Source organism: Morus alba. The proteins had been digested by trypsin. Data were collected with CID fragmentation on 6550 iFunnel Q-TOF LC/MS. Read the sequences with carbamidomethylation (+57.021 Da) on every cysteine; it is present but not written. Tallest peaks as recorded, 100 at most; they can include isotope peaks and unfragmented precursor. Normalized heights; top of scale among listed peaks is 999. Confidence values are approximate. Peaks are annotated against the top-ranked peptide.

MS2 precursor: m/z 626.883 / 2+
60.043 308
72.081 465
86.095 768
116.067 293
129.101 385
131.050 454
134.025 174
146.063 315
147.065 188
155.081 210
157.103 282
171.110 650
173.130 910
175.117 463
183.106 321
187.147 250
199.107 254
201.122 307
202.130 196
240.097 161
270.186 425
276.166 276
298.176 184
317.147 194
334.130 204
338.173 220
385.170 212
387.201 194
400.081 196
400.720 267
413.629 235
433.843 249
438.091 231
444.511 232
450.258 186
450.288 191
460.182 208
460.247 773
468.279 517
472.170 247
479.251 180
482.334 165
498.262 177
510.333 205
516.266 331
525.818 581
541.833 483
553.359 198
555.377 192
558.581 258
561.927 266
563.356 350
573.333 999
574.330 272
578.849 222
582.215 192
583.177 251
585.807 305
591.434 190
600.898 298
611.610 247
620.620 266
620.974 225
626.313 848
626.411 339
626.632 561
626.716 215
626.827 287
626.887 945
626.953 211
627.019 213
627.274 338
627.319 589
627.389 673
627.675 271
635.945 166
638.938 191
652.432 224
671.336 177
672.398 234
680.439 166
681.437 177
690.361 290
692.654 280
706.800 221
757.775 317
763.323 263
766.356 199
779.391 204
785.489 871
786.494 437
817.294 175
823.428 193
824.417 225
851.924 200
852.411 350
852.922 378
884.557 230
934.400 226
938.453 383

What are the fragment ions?
mz,ion
175.12,y1
276.17,y2
460.25,y4
573.33,y5
672.40,y6
785.49,y7
884.56,y8
541.83,y10++
171.11,b2
468.28,b5
680.44,b7
563.36,b6-H2O
626.89,prec++
298.18,int PTV
60.04,imm(S)
72.08,imm(V)
86.10,imm(L/I)
786.49,y7 M+1

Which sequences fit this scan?
LGPTVLVLSPTR (confidence 99%)